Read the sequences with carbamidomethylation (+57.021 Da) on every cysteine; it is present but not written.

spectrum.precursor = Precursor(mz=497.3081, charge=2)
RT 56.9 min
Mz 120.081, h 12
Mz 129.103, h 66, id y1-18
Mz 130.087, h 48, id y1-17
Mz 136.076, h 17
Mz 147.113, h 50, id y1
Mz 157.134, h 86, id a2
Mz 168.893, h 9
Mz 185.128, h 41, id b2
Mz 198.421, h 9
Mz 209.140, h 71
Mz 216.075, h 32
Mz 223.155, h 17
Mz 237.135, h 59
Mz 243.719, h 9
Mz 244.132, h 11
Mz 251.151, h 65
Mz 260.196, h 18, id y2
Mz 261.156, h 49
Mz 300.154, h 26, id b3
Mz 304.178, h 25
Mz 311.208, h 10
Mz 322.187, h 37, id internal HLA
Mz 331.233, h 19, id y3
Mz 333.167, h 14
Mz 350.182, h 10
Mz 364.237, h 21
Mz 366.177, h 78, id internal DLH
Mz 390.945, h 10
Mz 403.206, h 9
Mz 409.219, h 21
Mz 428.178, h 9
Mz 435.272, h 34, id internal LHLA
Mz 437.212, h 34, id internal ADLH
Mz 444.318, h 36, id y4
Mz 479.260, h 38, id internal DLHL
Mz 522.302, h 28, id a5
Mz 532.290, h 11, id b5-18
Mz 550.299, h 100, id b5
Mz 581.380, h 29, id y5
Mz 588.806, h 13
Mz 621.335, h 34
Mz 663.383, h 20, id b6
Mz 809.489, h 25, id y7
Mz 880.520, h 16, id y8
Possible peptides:
* LADLHLALK [0.99]
Formula: C46H80N12O12; Monoisotopic mass: 992.6019 Da; Error: -0.2 ppm; Explained intensity: 61%; Residues the ladder does not order: none

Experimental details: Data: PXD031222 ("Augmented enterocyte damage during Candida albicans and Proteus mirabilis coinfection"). Organisms in this study: Candida albicans and Proteus mirabilis HI4320. Sample conditions: strain: HI4320; medium: KBM cell culture medium; treatment: none (unconditioned medium); time: 5 h. The enzyme used for digestion was trypsin. The mass spectrometer was Q Exactive HF.